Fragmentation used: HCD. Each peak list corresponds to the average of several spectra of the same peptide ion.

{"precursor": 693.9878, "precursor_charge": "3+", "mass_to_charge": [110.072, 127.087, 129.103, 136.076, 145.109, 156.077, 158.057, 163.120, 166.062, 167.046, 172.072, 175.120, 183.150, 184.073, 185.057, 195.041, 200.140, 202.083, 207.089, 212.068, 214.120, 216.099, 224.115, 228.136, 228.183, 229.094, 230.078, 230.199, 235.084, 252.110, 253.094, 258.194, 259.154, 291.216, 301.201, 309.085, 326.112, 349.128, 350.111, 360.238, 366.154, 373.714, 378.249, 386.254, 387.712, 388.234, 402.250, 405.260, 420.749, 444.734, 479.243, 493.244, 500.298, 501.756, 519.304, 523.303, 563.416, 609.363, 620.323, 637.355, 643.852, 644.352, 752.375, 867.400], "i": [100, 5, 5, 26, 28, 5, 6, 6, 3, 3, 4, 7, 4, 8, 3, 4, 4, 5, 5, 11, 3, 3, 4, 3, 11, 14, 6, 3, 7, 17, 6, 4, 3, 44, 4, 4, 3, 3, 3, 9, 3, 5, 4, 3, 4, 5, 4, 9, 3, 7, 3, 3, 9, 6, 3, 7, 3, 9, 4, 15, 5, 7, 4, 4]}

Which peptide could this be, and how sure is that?
(+144.10)-IQNHHNNLDDNYS(+79.97)K(+144.10)
P(correct): 99%

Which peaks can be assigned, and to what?
Imm-H 110.07
Imm-Y 136.08
tag ion 145.11
internal NL-CO 200.14
internal DN-CO 202.08
internal NH-CO 224.12
internal NL 228.14
internal NN 229.09
internal DN 230.08
a1 230.20
internal NH 252.11
b1 258.19
y1 291.22
y2-H3PO4 360.24
internal HNN 366.15
b2 386.25
b5^2 387.71
b6^2 444.73
internal HNNL 479.24
b7-NH3^2 493.24
b3 500.30
b7^2 501.76
y3-H3PO4 523.30
a4 609.36
b4 637.36
y5-H3PO4 752.38
y6-H3PO4 867.40

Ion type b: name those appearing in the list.
b1, b2, b3, b4, b5, b6 and b7.

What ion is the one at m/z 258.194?
Assignment for m/z 258.194: b1, i.e. the first residue (I), charge 1+.

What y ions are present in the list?
y1.